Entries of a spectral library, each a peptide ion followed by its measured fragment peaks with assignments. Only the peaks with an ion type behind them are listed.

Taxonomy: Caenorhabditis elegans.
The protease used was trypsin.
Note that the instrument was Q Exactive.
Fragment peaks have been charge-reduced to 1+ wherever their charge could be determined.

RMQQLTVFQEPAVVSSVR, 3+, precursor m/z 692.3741
- m/z 175.12 intensiteit 7 = y1
- m/z 355.16 intensiteit 5 = QEP internal
- m/z 370.70 intensiteit 11 = b6-H2O++
- m/z 407.74 intensiteit 8 = y8++
- m/z 416.21 intensiteit 10 = b3
- m/z 448.25 intensiteit 4 = y4
- m/z 544.27 intensiteit 8 = b4
- m/z 547.32 intensiteit 10 = y5
- m/z 646.39 intensiteit 7 = y6
- m/z 740.39 intensiteit 6 = b6-H2O
- m/z 758.40 intensiteit 13 = b6
- m/z 814.48 intensiteit 100 = y8
- m/z 857.46 intensiteit 33 = b7
- m/z 943.52 intensiteit 11 = y9
- m/z 1071.57 intensiteit 4 = y10
- m/z 1261.63 intensiteit 12 = b10
Estimated confidence: 0.99

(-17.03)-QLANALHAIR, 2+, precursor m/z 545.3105
- m/z 175.12 intensiteit 65 = y1
- m/z 185.13 intensiteit 14 = LA internal
- m/z 186.09 intensiteit 35 = AN internal
- m/z 197.13 intensiteit 21 = a2
- m/z 359.24 intensiteit 42 = y3
- m/z 410.20 intensiteit 18 = b4
- m/z 481.24 intensiteit 65 = b5
- m/z 496.30 intensiteit 100 = y4
- m/z 609.38 intensiteit 37 = y5
- m/z 680.42 intensiteit 24 = y6
- m/z 794.46 intensiteit 16 = y7
Estimated confidence: 0.99